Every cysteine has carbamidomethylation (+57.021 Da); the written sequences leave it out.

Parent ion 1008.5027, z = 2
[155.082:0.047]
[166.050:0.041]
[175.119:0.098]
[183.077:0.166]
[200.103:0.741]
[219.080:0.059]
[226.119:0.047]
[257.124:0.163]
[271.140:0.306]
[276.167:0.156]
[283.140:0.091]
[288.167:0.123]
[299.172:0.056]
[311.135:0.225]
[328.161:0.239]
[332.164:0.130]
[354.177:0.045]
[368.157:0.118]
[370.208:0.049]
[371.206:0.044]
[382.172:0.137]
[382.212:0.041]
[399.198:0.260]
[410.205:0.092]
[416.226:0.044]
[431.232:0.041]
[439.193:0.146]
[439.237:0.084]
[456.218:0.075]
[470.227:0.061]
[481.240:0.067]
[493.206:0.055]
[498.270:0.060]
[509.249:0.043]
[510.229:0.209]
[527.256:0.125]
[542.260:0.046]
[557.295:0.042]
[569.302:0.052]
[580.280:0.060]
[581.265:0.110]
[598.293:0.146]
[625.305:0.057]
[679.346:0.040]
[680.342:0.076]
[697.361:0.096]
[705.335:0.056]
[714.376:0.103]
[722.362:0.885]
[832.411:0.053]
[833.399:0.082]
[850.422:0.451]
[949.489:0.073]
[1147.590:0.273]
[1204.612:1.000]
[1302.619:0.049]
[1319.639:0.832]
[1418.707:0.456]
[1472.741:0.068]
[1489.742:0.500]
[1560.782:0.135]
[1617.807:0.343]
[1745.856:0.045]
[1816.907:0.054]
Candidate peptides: {"AQAQGAAVDGPTVQPWYTR": "99%"}
Chemical formula: C89H134N26O28
Calculated mass: 2014.9861 Da
Precursor error: +2.4 ppm
Explained intensity: 84%
Cleavages seen: 15 of 18
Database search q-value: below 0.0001
From protein: Glyoxalase family protein (MXAN_6123, Q1CZB5)
Organism: Myxococcus xanthus
Precursor neutral mass: 2014.991 Da
Ion assignments:
y1 175.119
y2 276.167
y4 625.305
y5 722.362
y6 850.422
y7 949.489
y9 1147.590
y10 1204.612
y11 1319.639
y12 1418.707
y13 1489.742
y14 1560.782
y15 1617.807
y16 1745.856
y17 1816.907
b2 200.103
b3 271.140
b4 399.198
b5 456.218
b6 527.256
b7 598.293
b8 697.361
y5-NH3 705.335
y6-H2O 832.411
y6-NH3 833.399
y11-NH3 1302.619
b2-NH3 183.077
b4-NH3 382.172
b5-NH3 439.193
b6-H2O 509.249
b6-NH3 510.229
b7-H2O 580.280
b7-NH3 581.265
b8-H2O 679.346
b8-NH3 680.342
a4 371.206
internal GP 155.082
internal QP 226.119
internal AQG 257.124
internal GAAV 299.172
internal QAQ 328.161

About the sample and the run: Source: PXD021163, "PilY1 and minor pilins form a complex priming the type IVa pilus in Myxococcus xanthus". Derived from Myxococcus xanthus DK 1622. Sample details: strain: DK1622 derivative. Enzyme: trypsin. Mass spectrometer used: Q Exactive.